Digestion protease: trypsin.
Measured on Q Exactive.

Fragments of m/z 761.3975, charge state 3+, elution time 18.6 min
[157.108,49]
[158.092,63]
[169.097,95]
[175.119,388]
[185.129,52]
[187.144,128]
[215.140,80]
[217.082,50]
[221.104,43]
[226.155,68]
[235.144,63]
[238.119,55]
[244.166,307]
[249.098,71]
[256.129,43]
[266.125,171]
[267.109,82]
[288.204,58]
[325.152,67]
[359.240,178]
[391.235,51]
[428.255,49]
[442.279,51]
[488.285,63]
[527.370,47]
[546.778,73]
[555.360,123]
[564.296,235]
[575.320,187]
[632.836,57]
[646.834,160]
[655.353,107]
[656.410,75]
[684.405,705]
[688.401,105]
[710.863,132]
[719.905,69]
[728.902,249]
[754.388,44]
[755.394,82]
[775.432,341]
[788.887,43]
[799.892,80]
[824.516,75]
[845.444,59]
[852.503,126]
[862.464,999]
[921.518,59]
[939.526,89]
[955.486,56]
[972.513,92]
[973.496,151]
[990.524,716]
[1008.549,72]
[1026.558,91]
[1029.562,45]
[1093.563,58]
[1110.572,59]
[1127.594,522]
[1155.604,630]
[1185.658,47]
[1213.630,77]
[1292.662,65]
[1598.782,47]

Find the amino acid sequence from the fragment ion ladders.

Neutral mass 2281.171 Da (precursor m/z 761.3975, 3+).

Reading the y ions from the C-terminus, with water plus a proton (19.018) as the start:
y1 175.119: +156.101 = R
y2 288.204: +113.085 = L/I
y3 359.240: +71.036 = A
y4 488.285: +129.045 = E
y5 575.320: +87.035 = S
y6 688.401: +113.081 = L/I
y7 775.432: +87.031 = S
y8 862.464: +87.032 = S
y9 990.524: +128.060 = Q
y10 1127.594: +137.070 = H
y 1598.782: +471.188 = unidentified residues
Remainder from the last y ion to MH+: 683.40 = unidentified residues

The b ions, taken from the N-terminus, build up from a proton (1.007):
b 442.279: +441.272 = unidentified residues
b 555.360: +113.081 = L/I
b 684.405: +129.045 = E
b 852.503: +168.098 = a mass that would fit A + P
b 939.526: +87.023 = S
b 1026.558: +87.032 = S
b 1155.604: +129.046 = E
b 1292.662: +137.058 = H

Reading, N- to C-terminus: [gap 441.272]LE[gap 168.098]SSEHQSSLSEALR (unresolved stretches are given as masses). Each L may be isoleucine.

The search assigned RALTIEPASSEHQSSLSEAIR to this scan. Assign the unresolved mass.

Gap 441.272 -> RALT (441.270)
Gap 168.098 -> PA (168.090)
Calculated mass 2281.166 Da; observed 2281.171 Da.

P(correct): 99%
Marked peaks:
175.119 y1+
288.204 y2+
359.240 y3+
488.285 y4+
575.320 y5+
688.401 y6+
775.432 y7+
862.464 y8+
990.524 y9+
1127.594 y10+
564.296 y10++
1598.782 y15+
799.892 y15++
442.279 b4+
555.360 b5+
684.405 b6+
391.235 b7++
852.503 b8+
939.526 b9+
1026.558 b10+
1155.604 b11+
1292.662 b12+
646.834 b12++
710.863 b13++
754.388 b14++
157.108 y1-H2O+
158.092 y1-NH3+
845.444 y8-NH3+
972.513 y9-H2O+
973.496 y9-NH3+
921.518 b9-H2O+
1008.549 b10-H2O+
788.887 b15-H2O++
527.370 a5+
656.410 a6+
755.394 parent-H2O+++
169.097 internal PA
185.129 internal AL
187.144 internal LT-CO
215.140 internal LT
217.082 internal SE
238.119 internal PAS-H2O
249.098 internal EH-H2O
256.129 internal PAS
266.125 internal HQ
267.109 internal EH